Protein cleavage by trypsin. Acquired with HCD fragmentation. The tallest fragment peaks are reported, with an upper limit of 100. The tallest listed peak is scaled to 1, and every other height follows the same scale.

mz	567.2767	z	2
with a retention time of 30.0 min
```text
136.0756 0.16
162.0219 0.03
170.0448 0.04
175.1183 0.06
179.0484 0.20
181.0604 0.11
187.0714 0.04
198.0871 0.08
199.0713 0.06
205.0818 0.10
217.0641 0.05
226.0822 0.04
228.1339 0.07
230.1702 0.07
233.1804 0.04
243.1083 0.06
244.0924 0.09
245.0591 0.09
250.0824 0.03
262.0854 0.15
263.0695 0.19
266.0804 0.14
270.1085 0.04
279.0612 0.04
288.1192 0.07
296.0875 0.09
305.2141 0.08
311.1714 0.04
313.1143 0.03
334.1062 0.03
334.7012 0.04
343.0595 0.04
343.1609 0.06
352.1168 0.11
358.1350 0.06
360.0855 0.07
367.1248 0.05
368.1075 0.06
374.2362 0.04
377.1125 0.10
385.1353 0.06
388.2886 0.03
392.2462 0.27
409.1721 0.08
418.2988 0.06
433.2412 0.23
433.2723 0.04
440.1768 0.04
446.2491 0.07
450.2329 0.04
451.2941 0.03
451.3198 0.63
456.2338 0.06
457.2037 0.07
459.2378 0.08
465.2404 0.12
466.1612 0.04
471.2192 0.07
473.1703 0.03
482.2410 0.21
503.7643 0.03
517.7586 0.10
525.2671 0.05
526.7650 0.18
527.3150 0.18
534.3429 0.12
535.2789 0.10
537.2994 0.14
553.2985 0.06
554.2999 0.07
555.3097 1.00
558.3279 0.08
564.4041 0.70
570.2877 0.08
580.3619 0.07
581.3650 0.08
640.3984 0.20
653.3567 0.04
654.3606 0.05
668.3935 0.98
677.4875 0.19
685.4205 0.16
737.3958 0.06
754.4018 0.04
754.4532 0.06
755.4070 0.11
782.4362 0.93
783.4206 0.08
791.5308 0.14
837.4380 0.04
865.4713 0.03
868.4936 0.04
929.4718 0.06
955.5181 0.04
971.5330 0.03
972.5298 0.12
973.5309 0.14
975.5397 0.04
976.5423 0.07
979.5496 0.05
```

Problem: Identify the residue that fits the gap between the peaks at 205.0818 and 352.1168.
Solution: Subtraction gives 147.0350, which matches the residue mass of methionine (M) with oxidation (147.0354).

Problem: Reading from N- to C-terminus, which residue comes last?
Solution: Alanine, symbol A.

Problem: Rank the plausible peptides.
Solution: [TMTpro]-SYLNM[Oxidation]DA [98%]

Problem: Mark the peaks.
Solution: 555.31 b2 | 668.39 b3 | 782.44 b4 | 392.25 b1 | 640.40 a3 | 527.32 a2 | 136.08 immonium Y | 537.30 b2-H2O | 352.12 y3 | 535.28 precursor-CH4SO++ | 377.11 internal NM[Oxidation]D | 205.08 y2 | 305.21 tag ion | 288.12 y3-CH4SO | 929.47 b5 | 466.16 y4 | 187.07 y2-H2O | 865.47 b5-CH4SO | 334.11 y3-H2O

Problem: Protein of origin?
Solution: Propionyl-CoA carboxylase alpha chain, mitochondrial (Pcca, Q91ZA3), residues 116 to 122.

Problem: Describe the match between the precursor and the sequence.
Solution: Error -0.6 ppm vs. calculated m/z 567.2770.

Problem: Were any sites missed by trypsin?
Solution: There are none.

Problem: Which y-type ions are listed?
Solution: y2, y3 and y4.